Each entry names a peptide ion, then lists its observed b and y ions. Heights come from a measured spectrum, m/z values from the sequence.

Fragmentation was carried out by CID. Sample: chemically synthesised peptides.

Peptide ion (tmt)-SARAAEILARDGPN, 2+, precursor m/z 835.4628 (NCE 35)
544.340 20 b3
556.835 20 b9(2+)
615.378 10 b4
634.885 110 b10(2+)
677.365 10 y13(2+)
686.415 10 b5
692.399 999 b11(2+)
720.910 40 b12(2+)
742.384 10 y7
769.436 170 b13(2+)
815.457 110 b6
855.468 50 y8
928.541 20 b7
1041.625 20 b8
1112.662 20 b9
1126.585 20 y11

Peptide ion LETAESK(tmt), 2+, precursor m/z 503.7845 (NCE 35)
243.134 370 b2
332.197 20 y4(2+)
344.182 190 b3
376.276 490 y1
382.721 470 y5(2+)
415.219 210 b4
447.243 100 y6(2+)
463.308 999 y2
544.261 380 b5
592.350 549 y3
631.293 220 b6
663.387 280 y4
764.435 709 y5

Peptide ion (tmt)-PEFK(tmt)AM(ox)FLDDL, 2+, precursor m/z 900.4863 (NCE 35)
456.266 114 b2
516.318 63 b5(2+)
589.836 76 b6(2+)
603.334 51 b3
622.308 25 y5
663.370 126 b7(2+)
719.912 253 b8(2+)
737.378 25 y10(2+)
769.344 38 y6
777.426 645 b9(2+)
834.939 999 b10(2+)
840.381 25 y7
960.592 51 b4
1031.629 51 b5
1178.664 25 b6
1197.639 13 y8
1325.733 13 b7
1344.707 63 y9
1553.844 13 b9